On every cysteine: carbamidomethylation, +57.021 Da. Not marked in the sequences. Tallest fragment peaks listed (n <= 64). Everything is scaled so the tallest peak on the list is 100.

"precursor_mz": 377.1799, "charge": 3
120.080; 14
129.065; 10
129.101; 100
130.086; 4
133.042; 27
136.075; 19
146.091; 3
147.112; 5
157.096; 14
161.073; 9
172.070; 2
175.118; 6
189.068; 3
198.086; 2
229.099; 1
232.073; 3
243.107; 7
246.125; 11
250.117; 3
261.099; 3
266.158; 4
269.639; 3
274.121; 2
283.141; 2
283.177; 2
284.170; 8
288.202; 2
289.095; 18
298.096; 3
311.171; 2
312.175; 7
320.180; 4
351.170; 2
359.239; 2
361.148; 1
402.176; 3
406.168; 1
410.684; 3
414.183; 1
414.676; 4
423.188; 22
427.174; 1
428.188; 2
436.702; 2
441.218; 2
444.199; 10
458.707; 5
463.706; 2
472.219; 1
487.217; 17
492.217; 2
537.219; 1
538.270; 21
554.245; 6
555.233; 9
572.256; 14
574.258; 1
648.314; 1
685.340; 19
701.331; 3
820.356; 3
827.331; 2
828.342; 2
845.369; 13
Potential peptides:
1. GVGACIQCHK | 99%
PTMs: only the fixed ones
Precursor mass error: +0.9 ppm
Backbone bonds with an ion: 8 of 9
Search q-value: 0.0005
Species: Homo sapiens
Observed mass: 1128.518 Da
Residues the ladder does not order: G1-V2
Peak identities: a2 = 129.101, immonium C(cam) = 133.042, y6 2+ = 423.188, y5 = 685.340, internal-QC = 289.095, y8 2+ = 487.217, b2 = 157.096, y4 = 572.256, y6 = 845.369, internal-CI-CO = 246.125, y3 = 444.199, internal-GA = 129.065, y4-NH3 = 555.233, y2 = 284.170, y4-H2O = 554.245, y7 2+ = 458.707, y1 = 147.112, y6-NH3 2+ = 414.676, y1-NH3 = 130.086, y2-H2O = 266.158, internal-QC-CO = 261.099, internal-CIQ = 402.176, internal-CH = 298.096, internal-AC = 232.073, internal-CI = 274.121, b8-H2O = 828.342, b5-H2O = 427.174

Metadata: The digest was prepared with trypsin. Setup: Orbitrap Exploris 480, HCD.